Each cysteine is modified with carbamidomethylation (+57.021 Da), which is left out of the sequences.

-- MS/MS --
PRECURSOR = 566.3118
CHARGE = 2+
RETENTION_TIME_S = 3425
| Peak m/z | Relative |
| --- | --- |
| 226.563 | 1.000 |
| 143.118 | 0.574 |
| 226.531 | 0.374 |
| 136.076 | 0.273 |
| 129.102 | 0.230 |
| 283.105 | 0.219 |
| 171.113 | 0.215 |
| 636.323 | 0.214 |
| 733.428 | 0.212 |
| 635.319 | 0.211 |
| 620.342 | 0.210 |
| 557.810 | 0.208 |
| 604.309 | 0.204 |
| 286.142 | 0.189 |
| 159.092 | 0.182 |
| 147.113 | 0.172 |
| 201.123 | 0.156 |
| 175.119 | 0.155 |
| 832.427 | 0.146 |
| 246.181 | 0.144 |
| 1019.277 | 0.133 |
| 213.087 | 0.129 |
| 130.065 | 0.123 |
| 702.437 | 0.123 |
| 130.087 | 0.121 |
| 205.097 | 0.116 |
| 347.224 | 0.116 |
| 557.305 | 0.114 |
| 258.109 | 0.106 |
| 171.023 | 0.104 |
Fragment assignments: y1-H2O at 129.102 | y1-NH3 at 130.087 | y1 at 147.113 | imm W at 159.092 | y2 at 246.181 | b3-NH3 at 283.105 | parent-H2O++ at 557.305 | y5 at 620.342 | y6 at 733.428
Peptide call: QGNVLSTWVK 0.90
PTMs: none | Formula: C51H82N14O15 | Calculated monoisotopic mass: 1130.6084 Da | Intensity explained: 25% | Bond coverage: 4 of 9 | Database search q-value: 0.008 | Measured neutral mass: 1130.609 Da | Order taken from the database: Q1-V4, S6-W8

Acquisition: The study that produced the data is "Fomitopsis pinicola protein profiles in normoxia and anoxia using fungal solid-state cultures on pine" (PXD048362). This sample is of Fomitopsis pinicola origin. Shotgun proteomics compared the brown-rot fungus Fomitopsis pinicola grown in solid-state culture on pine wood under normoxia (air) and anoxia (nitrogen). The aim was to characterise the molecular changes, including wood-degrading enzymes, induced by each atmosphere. Cleavage enzyme: trypsin. Data acquired on Orbitrap Exploris 480.